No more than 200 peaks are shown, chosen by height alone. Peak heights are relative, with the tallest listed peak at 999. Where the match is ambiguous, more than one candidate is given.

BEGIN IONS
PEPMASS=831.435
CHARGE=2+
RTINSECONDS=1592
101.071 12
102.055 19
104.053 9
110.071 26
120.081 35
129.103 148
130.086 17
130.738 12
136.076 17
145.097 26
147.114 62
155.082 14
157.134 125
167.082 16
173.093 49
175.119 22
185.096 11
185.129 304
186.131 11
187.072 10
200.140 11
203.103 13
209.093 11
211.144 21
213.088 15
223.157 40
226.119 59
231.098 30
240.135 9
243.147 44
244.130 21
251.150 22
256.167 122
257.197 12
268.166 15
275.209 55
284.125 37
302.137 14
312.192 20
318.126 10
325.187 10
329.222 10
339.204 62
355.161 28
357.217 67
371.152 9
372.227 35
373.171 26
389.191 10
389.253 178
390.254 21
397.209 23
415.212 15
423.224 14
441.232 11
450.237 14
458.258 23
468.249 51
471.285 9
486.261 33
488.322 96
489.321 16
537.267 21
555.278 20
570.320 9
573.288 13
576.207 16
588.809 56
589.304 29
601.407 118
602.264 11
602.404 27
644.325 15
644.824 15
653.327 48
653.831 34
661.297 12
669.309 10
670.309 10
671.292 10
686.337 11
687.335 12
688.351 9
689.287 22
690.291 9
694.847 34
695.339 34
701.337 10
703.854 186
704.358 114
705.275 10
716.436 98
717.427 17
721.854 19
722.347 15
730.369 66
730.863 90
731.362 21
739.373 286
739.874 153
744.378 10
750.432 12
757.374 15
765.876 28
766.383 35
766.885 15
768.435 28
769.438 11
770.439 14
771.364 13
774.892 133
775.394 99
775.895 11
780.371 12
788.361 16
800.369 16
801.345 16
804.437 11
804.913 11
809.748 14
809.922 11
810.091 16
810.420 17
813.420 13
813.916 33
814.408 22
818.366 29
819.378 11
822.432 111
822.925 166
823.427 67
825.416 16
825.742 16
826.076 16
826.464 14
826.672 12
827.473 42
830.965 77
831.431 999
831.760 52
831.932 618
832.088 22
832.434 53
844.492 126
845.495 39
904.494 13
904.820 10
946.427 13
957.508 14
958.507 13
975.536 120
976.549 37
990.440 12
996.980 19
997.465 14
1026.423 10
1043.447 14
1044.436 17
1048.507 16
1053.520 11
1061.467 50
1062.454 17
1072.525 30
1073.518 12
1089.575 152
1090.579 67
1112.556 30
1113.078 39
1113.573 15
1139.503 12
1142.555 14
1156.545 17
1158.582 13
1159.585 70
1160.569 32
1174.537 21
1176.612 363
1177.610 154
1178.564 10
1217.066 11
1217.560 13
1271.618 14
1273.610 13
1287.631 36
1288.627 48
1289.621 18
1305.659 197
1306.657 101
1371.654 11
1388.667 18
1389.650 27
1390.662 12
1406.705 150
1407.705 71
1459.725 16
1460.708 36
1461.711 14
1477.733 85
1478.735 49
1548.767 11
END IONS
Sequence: LAATESNMQDLVNKK
Probability correct: 99%
Next best: nothing close
Formula: C69H120N20O25S
Monoisotopic mass: 1660.8454 Da
From protein: Large ribosomal subunit protein bL9 (rplI, A0A8S0Y1P9)
Location: 37-51
Residues whose order the peaks leave open: none
Fragment annotation: 147.114 = y1 +K | 275.209 = y2 +K | 389.253 = y3 +N | 488.322 = y4 +V | 601.407 = y5 +L | 716.436 = y6 +D | 844.492 = y7 +Q | 975.536 = y8 +M | 1089.575 = y9 +N | 1176.612 = y10 +S | 588.809 = y10++ | 1305.659 = y11 +E | 653.327 = y11++ | 1406.705 = y12 +T | 703.854 = y12++ | 1477.733 = y13 +A | 739.373 = y13++ | 1548.767 = y14 +A | 774.892 = y14++ | 185.129 = b2 +LA | 256.167 = b3 +A | 357.217 = b4 +T | 486.261 = b5 +E | 573.288 = b6 +S | 687.335 = b7 +N | 946.427 = b9 +MQ | 1061.467 = b10 +D | 1174.537 = b11 +L | 1273.610 = b12 +V | 129.103 = y1-H2O | 130.086 = y1-NH3 | 257.197 = y2-H2O | 372.227 = y3-NH3 | 827.473 = y7-NH3 | 1159.585 = y10-NH3 | 1288.627 = y11-NH3 | 644.325 = y11-H2O++ | 694.847 = y12-H2O++ | 695.339 = y12-NH3++ | 1459.725 = y13-H2O | 1460.708 = y13-NH3 | 730.369 = y13-H2O++ | 730.863 = y13-NH3++ | 766.383 = y14-NH3++ | 339.204 = b4-H2O | 468.249 = b5-H2O | 555.278 = b6-H2O | 670.309 = b7-NH3 | 800.369 = b8-H2O | 801.345 = b8-NH3 | 1043.447 = b10-H2O | 1044.436 = b10-NH3 | 1156.545 = b11-H2O | 157.134 = a2 | 329.222 = a4 | 822.432 = parent-H2O++ | 822.925 = parent-NH3++ | 831.431 = parent++ | 145.097 = AT-CO internal | 155.082 = AT-H2O internal | 173.093 = AT internal | 203.103 = TE-CO internal | 213.088 = TE-H2O internal | 226.119 = AAT-H2O internal | 231.098 = TE internal | 243.147 = NK internal | 244.130 = AAT internal | 284.125 = ATE-H2O internal | 302.137 = ATE internal | 373.171 = AATE internal | 101.071 = immonium Q | 102.055 = immonium E | 104.053 = immonium M | 186.131 = b2 M+1 | 390.254 = y3 M+1 | 489.321 = y4 M+1 | 644.824 = y11-H2O++ M+1 | 653.831 = y11++ M+1 | 704.358 = y12++ M+1 | 731.362 = y13-NH3++ M+1 | 739.874 = y13++ M+1 | 766.885 = y14-NH3++ M+1 | 775.394 = y14++ M+1 | 775.895 = y14++ M+2 | 823.427 = parent-NH3++ M+1 | 831.932 = parent++ M+1 | 832.434 = parent++ M+2 | 845.495 = y7 M+1 | 1090.579 = y9 M+1 | 1177.610 = y10 M+1 | 1289.621 = y11-NH3 M+1 | 1306.657 = y11 M+1 | 1407.705 = y12 M+1 | 1461.711 = y13-NH3 M+1 | 1478.735 = y13 M+1

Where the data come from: Sample source (organism): Acididesulfobacillus acetoxydans. Sample conditions: strain: DSM 29876; material: cells; medium: anoxic basal medium with glycerol and yeast extract; time: mid-exponential phase; treatment: sulfate as electron acceptor (20 mM sulfate). Digest: trypsin. Instrument = Orbitrap Exploris 480; fragmentation = HCD.